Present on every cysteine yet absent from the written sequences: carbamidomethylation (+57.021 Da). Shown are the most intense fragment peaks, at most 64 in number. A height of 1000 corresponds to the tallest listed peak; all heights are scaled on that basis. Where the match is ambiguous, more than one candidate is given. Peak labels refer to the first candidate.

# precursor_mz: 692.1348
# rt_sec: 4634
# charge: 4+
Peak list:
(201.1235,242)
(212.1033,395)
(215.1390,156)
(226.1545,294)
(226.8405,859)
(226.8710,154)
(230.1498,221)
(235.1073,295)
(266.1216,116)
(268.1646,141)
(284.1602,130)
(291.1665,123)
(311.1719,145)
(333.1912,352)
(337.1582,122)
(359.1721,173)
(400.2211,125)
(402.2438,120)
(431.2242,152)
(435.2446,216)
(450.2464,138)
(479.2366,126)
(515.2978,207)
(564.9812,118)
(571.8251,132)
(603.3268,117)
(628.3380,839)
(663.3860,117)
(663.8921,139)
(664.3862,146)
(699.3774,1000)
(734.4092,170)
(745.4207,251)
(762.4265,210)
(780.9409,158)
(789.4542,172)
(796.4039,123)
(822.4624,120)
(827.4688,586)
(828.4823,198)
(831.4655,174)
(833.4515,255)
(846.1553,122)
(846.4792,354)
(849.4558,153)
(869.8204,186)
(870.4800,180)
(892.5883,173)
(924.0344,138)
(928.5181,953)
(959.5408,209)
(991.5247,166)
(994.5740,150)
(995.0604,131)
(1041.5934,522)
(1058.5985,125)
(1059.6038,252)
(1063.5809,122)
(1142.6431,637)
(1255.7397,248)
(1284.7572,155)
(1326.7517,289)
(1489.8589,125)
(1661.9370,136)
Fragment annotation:
| m/z | ion |
|---|---|
| 402.2438 | y3 |
| 628.3380 | y5 |
| 699.3774 | y6 |
| 827.4688 | y7 |
| 928.5181 | y8 |
| 1041.5934 | y9 |
| 1142.6431 | y10 |
| 571.8251 | y10++ |
| 1255.7397 | y11 |
| 1326.7517 | y12 |
| 663.8921 | y12++ |
| 1489.8589 | y13 |
| 745.4207 | y13++ |
| 780.9409 | y14++ |
| 1661.9370 | y15 |
| 831.4655 | y15++ |
| 994.5740 | y19++ |
| 663.3860 | y19+++ |
| 789.4542 | y23+++ |
| 846.1553 | y25+++ |
| 869.8204 | y26+++ |
| 400.2211 | b5 |
| 849.4558 | b10 |
| 991.5247 | b12 |
| 603.3268 | b14++ |
| 822.4624 | y15-H2O++ |
| 212.1033 | b3-H2O |
| 215.1390 | int(IT) |
| 230.1498 | int(TK) |
| 235.1073 | int(AY) |
| 337.1582 | int(GAHA) |
Best candidate: ASAGLLGAHAAAITAYALTLTKAPENLR
Match confidence: strong, 90%
Modifications: none; Precursor error: -4.9 ppm; Intensity explained: 57%; Cleavages seen: 18 of 27; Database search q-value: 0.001; Residues the ladder does not order: A1-S2, G4-L5, L6-H9, P24-E25, N26-R28

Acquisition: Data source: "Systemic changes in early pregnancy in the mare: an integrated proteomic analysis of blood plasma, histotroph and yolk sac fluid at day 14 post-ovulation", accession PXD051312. The biological source of the sample is Equus caballus. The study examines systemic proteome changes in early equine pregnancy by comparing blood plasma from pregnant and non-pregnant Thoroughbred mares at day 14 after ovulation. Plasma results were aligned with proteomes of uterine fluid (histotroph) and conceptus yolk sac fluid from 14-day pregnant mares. Sample details: health: non-pregnant; time: day 14 post-ovulation. Protease for the digest: trypsin. Spectra were acquired by HCD fragmentation.